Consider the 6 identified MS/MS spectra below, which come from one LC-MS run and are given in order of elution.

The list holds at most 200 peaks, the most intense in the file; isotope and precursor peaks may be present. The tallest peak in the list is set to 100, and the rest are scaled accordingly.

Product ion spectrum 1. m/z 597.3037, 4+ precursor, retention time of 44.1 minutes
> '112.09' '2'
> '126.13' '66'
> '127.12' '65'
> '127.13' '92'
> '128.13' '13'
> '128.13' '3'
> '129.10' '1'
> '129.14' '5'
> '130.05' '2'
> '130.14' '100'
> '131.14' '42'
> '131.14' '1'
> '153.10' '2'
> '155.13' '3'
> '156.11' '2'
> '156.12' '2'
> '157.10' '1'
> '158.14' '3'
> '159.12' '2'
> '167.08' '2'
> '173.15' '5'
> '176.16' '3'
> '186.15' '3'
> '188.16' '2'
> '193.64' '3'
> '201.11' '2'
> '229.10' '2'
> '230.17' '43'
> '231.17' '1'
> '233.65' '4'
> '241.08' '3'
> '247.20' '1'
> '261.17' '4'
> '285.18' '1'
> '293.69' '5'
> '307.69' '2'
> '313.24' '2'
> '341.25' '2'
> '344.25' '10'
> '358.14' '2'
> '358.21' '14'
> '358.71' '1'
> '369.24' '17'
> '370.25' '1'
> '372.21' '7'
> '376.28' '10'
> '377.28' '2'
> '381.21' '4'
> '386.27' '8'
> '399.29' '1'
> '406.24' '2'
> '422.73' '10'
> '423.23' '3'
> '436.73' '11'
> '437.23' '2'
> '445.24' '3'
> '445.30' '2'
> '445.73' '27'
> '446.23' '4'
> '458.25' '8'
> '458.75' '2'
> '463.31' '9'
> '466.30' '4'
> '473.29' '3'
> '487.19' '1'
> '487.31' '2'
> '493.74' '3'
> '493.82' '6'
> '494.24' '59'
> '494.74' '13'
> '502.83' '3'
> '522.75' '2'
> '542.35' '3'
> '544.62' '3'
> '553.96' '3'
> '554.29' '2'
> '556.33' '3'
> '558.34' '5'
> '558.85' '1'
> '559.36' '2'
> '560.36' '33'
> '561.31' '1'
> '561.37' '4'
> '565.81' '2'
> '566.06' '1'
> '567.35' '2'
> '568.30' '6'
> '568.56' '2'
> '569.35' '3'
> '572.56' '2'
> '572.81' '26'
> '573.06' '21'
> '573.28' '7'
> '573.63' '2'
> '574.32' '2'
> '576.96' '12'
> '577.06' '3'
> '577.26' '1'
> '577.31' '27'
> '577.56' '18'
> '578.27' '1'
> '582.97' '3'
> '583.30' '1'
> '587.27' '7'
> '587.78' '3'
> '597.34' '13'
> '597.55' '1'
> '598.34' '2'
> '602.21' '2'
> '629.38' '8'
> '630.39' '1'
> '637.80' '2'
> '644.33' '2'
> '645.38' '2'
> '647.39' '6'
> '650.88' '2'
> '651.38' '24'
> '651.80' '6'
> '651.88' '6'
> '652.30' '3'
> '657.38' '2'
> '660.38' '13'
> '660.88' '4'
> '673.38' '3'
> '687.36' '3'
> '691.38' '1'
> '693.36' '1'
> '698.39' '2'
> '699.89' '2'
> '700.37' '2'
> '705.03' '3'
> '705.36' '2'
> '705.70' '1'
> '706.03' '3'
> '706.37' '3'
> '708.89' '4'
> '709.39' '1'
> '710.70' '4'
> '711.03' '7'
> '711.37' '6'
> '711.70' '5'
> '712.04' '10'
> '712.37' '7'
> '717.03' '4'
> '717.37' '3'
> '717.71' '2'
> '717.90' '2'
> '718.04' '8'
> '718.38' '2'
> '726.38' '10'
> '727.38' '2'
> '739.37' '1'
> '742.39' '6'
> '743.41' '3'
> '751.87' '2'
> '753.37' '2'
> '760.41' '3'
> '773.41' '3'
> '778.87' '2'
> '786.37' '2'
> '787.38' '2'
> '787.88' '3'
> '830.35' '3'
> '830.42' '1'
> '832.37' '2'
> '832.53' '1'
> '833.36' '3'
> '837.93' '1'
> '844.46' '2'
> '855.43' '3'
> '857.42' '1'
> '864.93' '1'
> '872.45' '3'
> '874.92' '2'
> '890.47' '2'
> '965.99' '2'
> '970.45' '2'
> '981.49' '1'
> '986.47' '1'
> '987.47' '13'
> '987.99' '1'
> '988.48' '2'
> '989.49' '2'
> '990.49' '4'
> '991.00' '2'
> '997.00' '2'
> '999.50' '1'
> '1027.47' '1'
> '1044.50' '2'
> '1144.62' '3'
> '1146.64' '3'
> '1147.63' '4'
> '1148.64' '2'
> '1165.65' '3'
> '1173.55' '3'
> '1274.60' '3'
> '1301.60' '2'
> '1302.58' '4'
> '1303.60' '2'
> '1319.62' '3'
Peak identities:
* 376.28 = y1
* 463.31 = y2
* 560.36 = y3
* 700.37 = y8 2+
* 386.27 = b1
* 193.64 = b1 2+
* 307.69 = b3 2+
* 743.41 = b4
* 372.21 = b4 2+
* 872.45 = b5
* 436.73 = b5 2+
* 987.47 = b6
* 494.24 = b6 2+
* 1044.50 = b7
* 522.75 = b7 2+
* 1173.55 = b8
* 587.27 = b8 2+
* 1302.58 = b9
* 651.80 = b9 2+
* 830.42 = b10 2+
* 553.96 = b10 3+
* 445.30 = y2-H2O
* 542.35 = y3-H2O
* 629.38 = y4-H3PO4
* 493.82 = y5-H3PO4 2+
* 558.34 = y6-H3PO4 2+
* 651.38 = y8-H3PO4 2+
* 708.89 = y9-H3PO4 2+
* 773.41 = y10-H3PO4 2+
* 837.93 = y11-H3PO4 2+
* 466.30 = b2-NH3
* 233.65 = b2-NH3 2+
* 726.38 = b4-NH3
* 855.43 = b5-NH3
* 970.45 = b6-NH3
* 1027.47 = b7-NH3
* 578.27 = b8-H2O 2+
* 864.93 = b11-H3PO4 2+
* 844.46 = a5
* 572.81 = precursor-H3PO4 4+
* 201.11 = int. PM-CO
* 229.10 = int. PM
* 358.14 = int. PME
* 487.19 = int. PMEE
* 487.31 = int. EK(tmt)
* 602.21 = int. PMEED
* 673.38 = int. GEEK(tmt)
* 112.09 = R-NH3 immonium
* 230.17 = intact tag
* 126.13 = reporter ion
* 127.12 = reporter ion
* 127.13 = reporter ion
* 128.13 = reporter ion
* 128.13 = reporter ion
* 129.14 = reporter ion
* 130.14 = reporter ion
* 131.14 = reporter ion
* 131.14 = reporter ion
* 231.17 = intact tag isotope
* 377.28 = y1 isotope
* 437.23 = b5 2+ isotope
* 494.74 = b6 2+ isotope
* 554.29 = b10 3+ isotope
* 558.85 = y6-H3PO4 2+ isotope
* 561.37 = y3 isotope
* 573.06 = precursor-H3PO4 4+ isotope
* 587.78 = b8 2+ isotope
* 630.39 = y4-H3PO4 isotope
* 651.88 = y8-H3PO4 2+ isotope
* 652.30 = b9 2+ isotope
* 709.39 = y9-H3PO4 2+ isotope
* 727.38 = b4-NH3 isotope
* 988.48 = b6 isotope
* 989.49 = b6 2nd isotope
Top hit: (tmt)-RPMEEDGEEK(tmt)S(ph)PSK(tmt)
Certainty: 0.99
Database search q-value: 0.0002
Source protein: Interleukin enhancer-binding factor 3 (ILF3, Q12906)
Residues: 372-385
Observed mass: 2385.186 Da

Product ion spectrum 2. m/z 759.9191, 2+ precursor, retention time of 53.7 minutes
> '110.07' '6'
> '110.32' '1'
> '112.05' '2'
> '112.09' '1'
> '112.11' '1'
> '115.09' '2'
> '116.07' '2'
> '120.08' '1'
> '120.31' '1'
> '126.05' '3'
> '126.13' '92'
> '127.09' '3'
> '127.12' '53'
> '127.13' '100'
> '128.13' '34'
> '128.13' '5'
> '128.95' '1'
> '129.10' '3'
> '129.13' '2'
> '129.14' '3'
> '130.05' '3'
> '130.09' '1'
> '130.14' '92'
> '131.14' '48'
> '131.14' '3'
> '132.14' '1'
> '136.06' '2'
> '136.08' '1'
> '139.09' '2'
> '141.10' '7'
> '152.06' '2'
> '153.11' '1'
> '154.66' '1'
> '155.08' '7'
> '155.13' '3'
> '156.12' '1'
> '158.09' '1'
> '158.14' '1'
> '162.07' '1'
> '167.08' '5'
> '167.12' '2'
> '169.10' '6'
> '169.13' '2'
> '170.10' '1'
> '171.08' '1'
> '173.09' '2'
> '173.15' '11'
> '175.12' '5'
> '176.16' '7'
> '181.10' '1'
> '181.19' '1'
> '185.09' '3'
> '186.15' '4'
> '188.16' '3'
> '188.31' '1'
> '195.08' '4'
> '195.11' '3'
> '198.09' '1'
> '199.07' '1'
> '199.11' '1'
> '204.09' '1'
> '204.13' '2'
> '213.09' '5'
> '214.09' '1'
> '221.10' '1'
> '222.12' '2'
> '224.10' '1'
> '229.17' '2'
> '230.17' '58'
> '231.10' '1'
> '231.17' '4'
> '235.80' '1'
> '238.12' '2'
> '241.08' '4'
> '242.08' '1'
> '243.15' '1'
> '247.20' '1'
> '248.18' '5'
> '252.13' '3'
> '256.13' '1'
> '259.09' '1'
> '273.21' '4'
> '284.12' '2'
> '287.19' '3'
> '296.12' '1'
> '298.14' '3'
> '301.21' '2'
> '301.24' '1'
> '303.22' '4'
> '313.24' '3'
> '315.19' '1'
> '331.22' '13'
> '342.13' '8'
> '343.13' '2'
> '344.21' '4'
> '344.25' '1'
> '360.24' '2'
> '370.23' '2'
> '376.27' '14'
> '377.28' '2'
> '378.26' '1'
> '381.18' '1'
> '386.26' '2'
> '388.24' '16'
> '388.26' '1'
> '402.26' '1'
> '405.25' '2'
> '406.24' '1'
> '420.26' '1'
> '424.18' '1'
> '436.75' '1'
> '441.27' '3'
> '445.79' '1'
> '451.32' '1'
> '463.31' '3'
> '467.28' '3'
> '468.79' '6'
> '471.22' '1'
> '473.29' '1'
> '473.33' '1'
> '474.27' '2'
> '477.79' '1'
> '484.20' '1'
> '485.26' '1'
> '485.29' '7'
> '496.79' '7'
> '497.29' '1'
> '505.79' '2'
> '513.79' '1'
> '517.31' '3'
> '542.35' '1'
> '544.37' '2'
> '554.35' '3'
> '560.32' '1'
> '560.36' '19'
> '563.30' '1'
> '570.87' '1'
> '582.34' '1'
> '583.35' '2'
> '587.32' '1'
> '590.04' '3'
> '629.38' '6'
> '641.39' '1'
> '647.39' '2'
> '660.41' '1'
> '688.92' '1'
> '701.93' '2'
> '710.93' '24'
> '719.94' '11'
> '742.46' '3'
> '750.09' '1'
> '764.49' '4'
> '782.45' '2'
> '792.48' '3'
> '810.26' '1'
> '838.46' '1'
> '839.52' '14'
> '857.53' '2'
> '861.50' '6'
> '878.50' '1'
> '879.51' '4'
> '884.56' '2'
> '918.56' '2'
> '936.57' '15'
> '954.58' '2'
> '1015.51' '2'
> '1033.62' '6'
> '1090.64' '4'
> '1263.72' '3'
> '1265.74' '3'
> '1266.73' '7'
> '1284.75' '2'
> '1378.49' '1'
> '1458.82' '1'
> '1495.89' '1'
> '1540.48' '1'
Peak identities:
* 376.27 = y1
* 463.31 = y2
* 560.36 = y3
* 331.22 = b1
* 388.24 = b2
* 485.29 = b3
* 582.34 = b4
* 792.48 = b6
* 542.35 = y3-H2O
* 629.38 = y4-H3PO4
* 742.46 = y5-H3PO4
* 839.52 = y6-H3PO4
* 420.26 = y6-H3PO4 2+
* 936.57 = y7-H3PO4
* 468.79 = y7-H3PO4 2+
* 1033.62 = y8-H3PO4
* 517.31 = y8-H3PO4 2+
* 1090.64 = y9-H3PO4
* 370.23 = b2-H2O
* 467.28 = b3-H2O
* 861.50 = b7-H3PO4
* 303.22 = a1
* 360.24 = a2
* 554.35 = a4
* 764.49 = a6
* 710.93 = precursor-H3PO4 2+
* 252.13 = int. GPP
* 405.25 = int. PPPI
* 230.17 = intact tag
* 126.13 = reporter ion
* 127.12 = reporter ion
* 127.13 = reporter ion
* 128.13 = reporter ion
* 128.13 = reporter ion
* 129.13 = reporter ion
* 129.14 = reporter ion
* 130.14 = reporter ion
* 131.14 = reporter ion
* 131.14 = reporter ion
* 132.14 = reporter ion isotope
* 231.17 = intact tag isotope
* 377.28 = y1 isotope
Top hit: (tmt)-TGPPPIS(ph)PSK(tmt)
Certainty: 0.99
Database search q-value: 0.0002
Source protein: Transcription cofactor vestigial-like protein 4 (VGLL4, Q14135)
Residues: 46-55
Observed mass: 1517.824 Da

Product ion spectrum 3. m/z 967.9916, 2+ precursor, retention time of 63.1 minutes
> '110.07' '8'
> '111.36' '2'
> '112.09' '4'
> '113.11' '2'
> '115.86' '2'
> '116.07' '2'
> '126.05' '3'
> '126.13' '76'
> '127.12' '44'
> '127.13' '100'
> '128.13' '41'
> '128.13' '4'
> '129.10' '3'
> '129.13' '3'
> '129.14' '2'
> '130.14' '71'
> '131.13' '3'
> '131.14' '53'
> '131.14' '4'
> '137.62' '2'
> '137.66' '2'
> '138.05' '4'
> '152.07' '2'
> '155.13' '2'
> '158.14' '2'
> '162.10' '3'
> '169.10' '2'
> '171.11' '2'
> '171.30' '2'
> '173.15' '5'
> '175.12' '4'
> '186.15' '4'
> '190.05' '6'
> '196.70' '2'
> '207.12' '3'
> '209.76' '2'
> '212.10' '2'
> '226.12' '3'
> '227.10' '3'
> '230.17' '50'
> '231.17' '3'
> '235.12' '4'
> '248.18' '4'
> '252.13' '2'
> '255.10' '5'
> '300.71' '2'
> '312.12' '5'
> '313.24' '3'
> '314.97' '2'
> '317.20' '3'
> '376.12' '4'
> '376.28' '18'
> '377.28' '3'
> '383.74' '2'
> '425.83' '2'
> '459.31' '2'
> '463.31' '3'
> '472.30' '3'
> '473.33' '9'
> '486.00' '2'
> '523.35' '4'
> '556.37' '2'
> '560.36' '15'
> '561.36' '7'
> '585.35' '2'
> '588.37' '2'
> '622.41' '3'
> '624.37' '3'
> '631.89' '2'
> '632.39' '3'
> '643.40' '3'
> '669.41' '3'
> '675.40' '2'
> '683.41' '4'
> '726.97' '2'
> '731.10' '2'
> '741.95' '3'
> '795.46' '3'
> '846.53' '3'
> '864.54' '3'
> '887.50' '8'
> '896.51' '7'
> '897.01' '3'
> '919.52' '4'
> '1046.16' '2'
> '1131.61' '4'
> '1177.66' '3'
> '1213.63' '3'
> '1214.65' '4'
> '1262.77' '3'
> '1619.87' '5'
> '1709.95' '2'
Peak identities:
* 376.28 = y1
* 463.31 = y2
* 560.36 = y3
* 190.05 = b1
* 376.12 = b3
* 643.40 = y4-H3PO4
* 255.10 = b2-CH4SO
* 312.12 = b3-CH4SO
* 230.17 = intact tag
* 126.13 = reporter ion
* 127.12 = reporter ion
* 127.13 = reporter ion
* 128.13 = reporter ion
* 128.13 = reporter ion
* 129.13 = reporter ion
* 129.14 = reporter ion
* 130.14 = reporter ion
* 131.13 = reporter ion
* 131.14 = reporter ion
* 131.14 = reporter ion
* 231.17 = intact tag isotope
* 377.28 = y1 isotope
* 561.36 = y3 isotope
Top hit: (ac)-M(ox)EGISNFK(tmt)T(ph)PSK(tmt)
Certainty: 0.90
Other contenders: (ac)-M(ox)EGIS(ph)NFK(tmt)TPSK(tmt) [0.05]
The peaks do not settle the modification site.
Source protein: Lymphokine-activated killer T-cell-originated protein kinase (PBK, Q96KB5)
Residues: 1-12
Observed mass: 1933.969 Da

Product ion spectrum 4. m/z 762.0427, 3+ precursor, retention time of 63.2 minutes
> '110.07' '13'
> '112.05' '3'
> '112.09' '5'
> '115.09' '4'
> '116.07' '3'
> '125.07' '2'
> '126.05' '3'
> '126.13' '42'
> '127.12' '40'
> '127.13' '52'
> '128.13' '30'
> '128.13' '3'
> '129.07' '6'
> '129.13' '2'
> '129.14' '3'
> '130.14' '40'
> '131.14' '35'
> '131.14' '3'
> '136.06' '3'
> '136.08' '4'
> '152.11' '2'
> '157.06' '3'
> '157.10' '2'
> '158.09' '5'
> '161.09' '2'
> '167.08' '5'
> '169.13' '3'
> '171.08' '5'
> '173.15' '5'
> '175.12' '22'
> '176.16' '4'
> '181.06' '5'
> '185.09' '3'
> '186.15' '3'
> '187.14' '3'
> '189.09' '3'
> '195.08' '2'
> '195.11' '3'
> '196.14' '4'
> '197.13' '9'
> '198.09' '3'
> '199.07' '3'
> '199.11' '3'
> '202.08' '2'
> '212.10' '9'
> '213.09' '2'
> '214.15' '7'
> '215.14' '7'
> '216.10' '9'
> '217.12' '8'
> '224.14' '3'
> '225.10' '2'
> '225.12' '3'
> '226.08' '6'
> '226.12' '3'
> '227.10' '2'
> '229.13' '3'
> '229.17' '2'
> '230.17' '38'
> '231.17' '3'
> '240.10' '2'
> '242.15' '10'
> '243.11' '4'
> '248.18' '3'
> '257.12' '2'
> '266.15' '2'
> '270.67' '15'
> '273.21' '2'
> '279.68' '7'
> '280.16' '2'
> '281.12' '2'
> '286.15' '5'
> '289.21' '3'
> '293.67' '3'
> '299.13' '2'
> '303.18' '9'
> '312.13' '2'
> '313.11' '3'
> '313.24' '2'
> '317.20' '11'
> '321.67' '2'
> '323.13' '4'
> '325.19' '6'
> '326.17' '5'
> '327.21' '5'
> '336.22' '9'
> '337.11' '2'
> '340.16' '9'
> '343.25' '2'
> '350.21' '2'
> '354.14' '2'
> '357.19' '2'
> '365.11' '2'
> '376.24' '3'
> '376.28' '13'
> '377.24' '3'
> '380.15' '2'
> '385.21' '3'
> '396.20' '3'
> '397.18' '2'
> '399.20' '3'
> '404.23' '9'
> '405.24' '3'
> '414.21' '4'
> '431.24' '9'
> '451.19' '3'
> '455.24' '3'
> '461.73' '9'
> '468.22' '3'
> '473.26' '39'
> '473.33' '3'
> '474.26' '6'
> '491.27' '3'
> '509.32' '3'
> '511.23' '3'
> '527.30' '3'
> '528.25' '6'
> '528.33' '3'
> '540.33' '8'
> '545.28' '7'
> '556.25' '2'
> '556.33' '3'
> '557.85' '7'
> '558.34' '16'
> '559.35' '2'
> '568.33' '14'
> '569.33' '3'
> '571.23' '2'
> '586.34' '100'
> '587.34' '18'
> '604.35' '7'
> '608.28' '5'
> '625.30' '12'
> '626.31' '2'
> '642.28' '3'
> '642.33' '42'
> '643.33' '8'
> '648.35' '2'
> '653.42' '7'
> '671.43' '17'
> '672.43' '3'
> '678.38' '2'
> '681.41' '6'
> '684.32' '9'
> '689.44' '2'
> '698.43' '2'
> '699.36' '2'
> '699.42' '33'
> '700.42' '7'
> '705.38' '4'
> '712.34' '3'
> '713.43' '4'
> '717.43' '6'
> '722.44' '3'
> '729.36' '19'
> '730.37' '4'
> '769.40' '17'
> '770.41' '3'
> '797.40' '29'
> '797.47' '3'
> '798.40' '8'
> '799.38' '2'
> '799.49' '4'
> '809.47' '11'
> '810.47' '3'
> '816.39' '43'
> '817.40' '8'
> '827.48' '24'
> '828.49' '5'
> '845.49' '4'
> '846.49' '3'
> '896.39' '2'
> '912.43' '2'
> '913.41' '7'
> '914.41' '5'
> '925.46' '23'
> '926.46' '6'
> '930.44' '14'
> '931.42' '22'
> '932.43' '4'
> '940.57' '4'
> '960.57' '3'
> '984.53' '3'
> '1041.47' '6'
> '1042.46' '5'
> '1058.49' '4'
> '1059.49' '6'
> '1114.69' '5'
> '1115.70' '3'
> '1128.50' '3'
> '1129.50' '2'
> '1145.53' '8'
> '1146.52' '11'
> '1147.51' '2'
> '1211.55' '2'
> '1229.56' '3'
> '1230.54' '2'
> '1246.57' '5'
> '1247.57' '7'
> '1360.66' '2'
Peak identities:
* 175.12 = y1
* 303.18 = y2
* 431.24 = y3
* 545.28 = y4
* 642.33 = y5
* 321.67 = y5 2+
* 729.36 = y6
* 816.39 = y7
* 930.44 = y8
* 1058.49 = y9
* 1145.53 = y10
* 1246.57 = y11
* 317.20 = b1
* 404.23 = b2
* 571.23 = b3
* 684.32 = b4
* 797.40 = b5
* 925.46 = b6
* 158.09 = y1-NH3
* 286.15 = y2-NH3
* 414.21 = y3-NH3
* 528.25 = y4-NH3
* 625.30 = y5-NH3
* 712.34 = y6-NH3
* 912.43 = y8-H2O
* 913.41 = y8-NH3
* 1041.47 = y9-NH3
* 1128.50 = y10-NH3
* 1229.56 = y11-NH3
* 473.26 = b3-H3PO4
* 586.34 = b4-H3PO4
* 699.42 = b5-H3PO4
* 827.48 = b6-H3PO4
* 940.57 = b7-H3PO4
* 289.21 = a1
* 376.24 = a2
* 769.40 = a5
* 157.10 = int. SP-CO
* 161.09 = int. TS-CO
* 167.08 = int. SP-H2O
* 171.08 = int. TS-H2O
* 185.09 = int. SP
* 187.14 = int. LT-CO
* 189.09 = int. TS
* 197.13 = int. LT-H2O
* 198.09 = int. SQ-H2O
* 202.08 = int. NS
* 212.10 = int. PN
* 214.15 = int. IQ-CO
* 215.14 = int. LT
* 216.10 = int. SQ
* 229.13 = int. QQ-CO
* 242.15 = int. IQ
* 243.11 = int. QN
* 257.12 = int. QQ
* 281.12 = int. SPN-H2O
* 299.13 = int. SPN
* 340.16 = int. PNQ
* 468.22 = int. PNQQ
* 112.09 = R-NH3 immonium
* 230.17 = intact tag
* 126.13 = reporter ion
* 127.12 = reporter ion
* 127.13 = reporter ion
* 128.13 = reporter ion
* 128.13 = reporter ion
* 129.13 = reporter ion
* 129.14 = reporter ion
* 130.14 = reporter ion
* 131.14 = reporter ion
* 131.14 = reporter ion
* 231.17 = intact tag isotope
* 405.24 = b2 isotope
* 474.26 = b3-H3PO4 isotope
* 587.34 = b4-H3PO4 isotope
* 626.31 = y5-NH3 isotope
* 643.33 = y5 isotope
* 700.42 = b5-H3PO4 isotope
* 730.37 = y6 isotope
* 770.41 = a5 isotope
* 798.40 = b5 isotope
* 817.40 = y7 isotope
* 828.49 = b6-H3PO4 isotope
* 914.41 = y8-NH3 isotope
* 926.46 = b6 isotope
* 1129.50 = y10-NH3 isotope
* 1247.57 = y11 isotope
Top hit: (tmt)-SSS(ph)LIQLTSQNSSPNQQR
Certainty: 0.95
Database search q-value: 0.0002
Source protein: Cleavage and polyadenylation specificity factor subunit 4 (CPSF4, O95639)
Residues: 200-217
Observed mass: 2283.106 Da

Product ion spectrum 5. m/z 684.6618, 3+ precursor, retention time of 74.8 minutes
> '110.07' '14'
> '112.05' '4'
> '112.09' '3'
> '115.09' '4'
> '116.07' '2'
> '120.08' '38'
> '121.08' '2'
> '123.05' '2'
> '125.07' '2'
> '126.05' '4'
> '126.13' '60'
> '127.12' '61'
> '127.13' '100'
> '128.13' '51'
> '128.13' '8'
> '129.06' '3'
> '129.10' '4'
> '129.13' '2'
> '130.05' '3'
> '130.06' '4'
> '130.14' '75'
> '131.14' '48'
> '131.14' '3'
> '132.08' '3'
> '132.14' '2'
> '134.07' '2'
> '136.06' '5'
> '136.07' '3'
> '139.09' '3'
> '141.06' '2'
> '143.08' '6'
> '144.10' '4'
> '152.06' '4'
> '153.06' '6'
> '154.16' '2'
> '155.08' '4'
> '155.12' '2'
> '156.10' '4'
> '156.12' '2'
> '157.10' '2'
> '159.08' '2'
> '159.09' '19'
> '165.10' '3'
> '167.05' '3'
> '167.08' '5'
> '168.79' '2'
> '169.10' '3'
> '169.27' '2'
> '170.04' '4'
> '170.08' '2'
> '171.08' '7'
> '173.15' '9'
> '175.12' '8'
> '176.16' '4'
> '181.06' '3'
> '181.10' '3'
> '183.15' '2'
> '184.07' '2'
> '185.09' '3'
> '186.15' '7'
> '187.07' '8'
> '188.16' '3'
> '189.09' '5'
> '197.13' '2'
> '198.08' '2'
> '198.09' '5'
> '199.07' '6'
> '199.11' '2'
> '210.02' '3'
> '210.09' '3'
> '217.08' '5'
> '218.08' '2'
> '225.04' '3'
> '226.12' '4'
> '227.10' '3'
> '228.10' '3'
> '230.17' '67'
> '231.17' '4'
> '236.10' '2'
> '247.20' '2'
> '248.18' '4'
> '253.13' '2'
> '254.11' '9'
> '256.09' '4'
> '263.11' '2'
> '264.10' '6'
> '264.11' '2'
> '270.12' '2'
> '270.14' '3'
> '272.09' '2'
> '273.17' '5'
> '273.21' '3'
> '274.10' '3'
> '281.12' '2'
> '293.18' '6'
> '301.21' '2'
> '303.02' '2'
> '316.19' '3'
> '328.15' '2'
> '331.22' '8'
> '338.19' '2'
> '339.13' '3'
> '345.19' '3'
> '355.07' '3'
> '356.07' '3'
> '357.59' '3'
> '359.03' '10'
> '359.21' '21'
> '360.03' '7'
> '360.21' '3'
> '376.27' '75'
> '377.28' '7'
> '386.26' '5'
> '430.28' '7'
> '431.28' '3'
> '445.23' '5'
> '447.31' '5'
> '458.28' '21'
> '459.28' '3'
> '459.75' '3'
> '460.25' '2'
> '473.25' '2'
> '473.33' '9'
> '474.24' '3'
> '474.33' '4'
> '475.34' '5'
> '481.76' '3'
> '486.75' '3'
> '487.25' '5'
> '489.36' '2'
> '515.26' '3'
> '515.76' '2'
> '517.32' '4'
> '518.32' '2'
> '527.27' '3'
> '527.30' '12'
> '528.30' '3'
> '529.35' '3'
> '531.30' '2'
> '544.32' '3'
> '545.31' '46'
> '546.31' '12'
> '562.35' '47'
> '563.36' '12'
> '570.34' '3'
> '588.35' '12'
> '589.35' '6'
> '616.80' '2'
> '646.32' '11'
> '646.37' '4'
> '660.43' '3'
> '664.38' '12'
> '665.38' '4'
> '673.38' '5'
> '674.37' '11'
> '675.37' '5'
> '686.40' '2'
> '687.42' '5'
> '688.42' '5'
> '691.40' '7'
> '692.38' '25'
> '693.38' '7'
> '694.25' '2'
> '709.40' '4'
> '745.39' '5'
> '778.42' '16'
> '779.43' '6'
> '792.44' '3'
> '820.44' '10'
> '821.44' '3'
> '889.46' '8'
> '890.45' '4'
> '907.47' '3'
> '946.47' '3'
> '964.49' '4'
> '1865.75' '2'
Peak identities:
* 376.27 = y1
* 562.35 = y2
* 691.40 = y3
* 778.42 = y4
* 907.47 = y5
* 964.49 = y6
* 359.21 = b1
* 458.28 = b2
* 545.31 = b3
* 692.38 = b4
* 820.44 = b5
* 273.17 = y2-NH3 2+
* 673.38 = y3-H2O
* 445.23 = y5-H2O 2+
* 946.47 = y6-H2O
* 474.24 = y6-NH3 2+
* 527.30 = b3-H2O
* 674.37 = b4-H2O
* 889.46 = b6-H3PO4
* 331.22 = a1
* 430.28 = a2
* 517.32 = a3
* 664.38 = a4
* 792.44 = a5
* 141.06 = int. TG-H2O
* 159.08 = int. TG
* 187.07 = int. GE
* 189.09 = int. ES-CO
* 199.07 = int. ES-H2O
* 217.08 = int. ES
* 256.09 = int. GES-H2O
* 274.10 = int. GES
* 120.08 = F immonium
* 159.09 = W immonium
* 230.17 = intact tag
* 126.13 = reporter ion
* 127.12 = reporter ion
* 127.13 = reporter ion
* 128.13 = reporter ion
* 128.13 = reporter ion
* 129.13 = reporter ion
* 130.14 = reporter ion
* 131.14 = reporter ion
* 131.14 = reporter ion
* 121.08 = F immonium isotope
* 132.14 = reporter ion isotope
* 218.08 = int. ES isotope
* 231.17 = intact tag isotope
* 360.21 = b1 isotope
* 377.28 = y1 isotope
* 459.28 = b2 isotope
* 518.32 = a3 isotope
* 528.30 = b3-H2O isotope
* 546.31 = b3 isotope
* 563.36 = y2 isotope
* 665.38 = a4 isotope
* 675.37 = b4-H2O isotope
* 693.38 = b4 isotope
* 779.43 = y4 isotope
* 821.44 = b5 isotope
Top hit: (tmt)-EVSFQS(ph)TGESEWK(tmt)
Certainty: 0.95
Other contenders: (tmt)-EVSFQST(ph)GESEWK(tmt) [0.05]
The peaks do not settle the modification site.
Source protein: Complement component 1 Q subcomponent-binding protein, mitochondrial (C1QBP, Q07021)
Residues: 208-220
Observed mass: 2050.964 Da

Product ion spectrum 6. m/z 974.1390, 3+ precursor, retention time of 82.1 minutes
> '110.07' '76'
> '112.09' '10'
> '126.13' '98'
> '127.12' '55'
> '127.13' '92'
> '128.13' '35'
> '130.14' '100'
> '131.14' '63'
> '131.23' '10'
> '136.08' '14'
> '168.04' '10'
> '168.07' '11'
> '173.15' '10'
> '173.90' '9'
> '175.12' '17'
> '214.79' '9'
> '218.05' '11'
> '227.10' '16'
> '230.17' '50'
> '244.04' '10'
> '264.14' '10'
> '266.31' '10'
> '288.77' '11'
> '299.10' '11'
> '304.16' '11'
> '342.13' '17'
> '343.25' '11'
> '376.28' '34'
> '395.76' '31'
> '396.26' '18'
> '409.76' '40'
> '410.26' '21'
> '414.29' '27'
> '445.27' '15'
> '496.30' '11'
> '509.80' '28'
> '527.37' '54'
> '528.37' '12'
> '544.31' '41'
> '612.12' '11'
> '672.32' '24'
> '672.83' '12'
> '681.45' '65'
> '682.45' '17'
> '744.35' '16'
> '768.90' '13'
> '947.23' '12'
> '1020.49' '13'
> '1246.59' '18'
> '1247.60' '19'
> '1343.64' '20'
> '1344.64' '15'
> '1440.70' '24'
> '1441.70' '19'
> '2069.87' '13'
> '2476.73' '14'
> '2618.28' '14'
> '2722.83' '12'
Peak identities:
* 175.12 = y1
* 304.16 = y2
* 343.25 = b1
* 414.29 = b2
* 527.37 = b3
* 681.45 = b5
* 409.76 = b6 2+
* 445.27 = b7 2+
* 509.80 = b8 2+
* 744.35 = y6-H3PO4
* 1020.49 = y8-H3PO4
* 1246.59 = y10-H3PO4
* 1343.64 = y11-H3PO4
* 672.32 = y11-H3PO4 2+
* 1440.70 = y12-H3PO4
* 544.31 = b9-H2O 2+
* 227.10 = int. PE
* 110.07 = H immonium
* 112.09 = R-NH3 immonium
* 136.08 = Y immonium
* 230.17 = intact tag
* 126.13 = reporter ion
* 127.12 = reporter ion
* 127.13 = reporter ion
* 128.13 = reporter ion
* 130.14 = reporter ion
* 131.14 = reporter ion
* 410.26 = b6 2+ isotope
* 528.37 = b3 isotope
* 672.83 = y11-H3PO4 2+ isotope
* 682.45 = b5 isotope
* 1247.60 = y10-H3PO4 isotope
* 1344.64 = y11-H3PO4 isotope
* 1441.70 = y12-H3PO4 isotope
Top hit: (tmt)-LALPGHAESYNPPPEYLLS(ph)EEER
Certainty: 0.99
Source protein: Ribosome biogenesis protein BOP1 (BOP1, Q14137)
Residues: 305-327
Observed mass: 2919.395 Da

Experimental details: The specimen is from Homo sapiens. Cell lysates digested, labelled with tandem mass tags, phosphopeptides enriched by immobilized metal affinity chromatography (stepwise elution fractions); LC-MS/MS on a Q Exactive with MS2-based TMT quantitation. Enzymatic digestion was performed using trypsin. MS used: Q Exactive.